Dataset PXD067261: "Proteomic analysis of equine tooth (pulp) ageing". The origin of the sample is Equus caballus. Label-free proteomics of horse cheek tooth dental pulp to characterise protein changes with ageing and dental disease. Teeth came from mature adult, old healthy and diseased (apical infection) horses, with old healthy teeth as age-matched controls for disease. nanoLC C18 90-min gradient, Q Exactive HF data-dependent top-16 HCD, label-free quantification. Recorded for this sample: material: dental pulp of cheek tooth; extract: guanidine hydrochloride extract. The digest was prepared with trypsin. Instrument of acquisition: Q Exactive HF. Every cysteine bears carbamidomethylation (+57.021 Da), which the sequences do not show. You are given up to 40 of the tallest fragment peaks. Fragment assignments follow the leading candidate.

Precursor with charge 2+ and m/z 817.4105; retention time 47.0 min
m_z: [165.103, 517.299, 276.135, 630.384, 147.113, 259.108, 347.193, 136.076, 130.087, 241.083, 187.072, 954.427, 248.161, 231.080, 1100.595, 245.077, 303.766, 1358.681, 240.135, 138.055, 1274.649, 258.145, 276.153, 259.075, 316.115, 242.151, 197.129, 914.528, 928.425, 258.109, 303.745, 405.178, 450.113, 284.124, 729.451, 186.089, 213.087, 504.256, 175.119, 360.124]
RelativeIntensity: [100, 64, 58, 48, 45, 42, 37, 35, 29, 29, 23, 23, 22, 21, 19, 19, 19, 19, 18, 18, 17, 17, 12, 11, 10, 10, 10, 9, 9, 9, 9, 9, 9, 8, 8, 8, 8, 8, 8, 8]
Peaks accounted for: 147.113 -> y1 +K, 276.153 -> y2 +E, 347.193 -> y3 +A, 517.299 -> y5 +GL, 630.384 -> y6 +L, 729.451 -> y7 +V, 914.528 -> y9 +GQ, 1100.595 -> y11 +GE, 276.135 -> b2 +FQ, 405.178 -> b3 +E, 130.087 -> y1-NH3, 258.145 -> y2-H2O, 259.108 -> b2-NH3, 186.089 -> internal GQ, 187.072 -> internal EG, 242.151 -> internal GLA, 258.109 -> internal QE, 316.115 -> internal EEG
Assignment: FQEEGEGQVLGLAEK
Confidence in the match: 0.99
Modified residues: none
Molecular formula: C71H112N18O26
Mass error: +4.2 ppm
Intensity explained: 52%
Backbone bonds with an ion: 10 of 14
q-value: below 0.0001
From protein: Nestin (NES, F6YXF3)
Residues: 550-564
Protein's organism: Equus caballus
Measured neutral mass: 1632.806 Da
Residues whose order the peaks leave open: F1-Q2, G5-E6, G7-Q8, G11-L12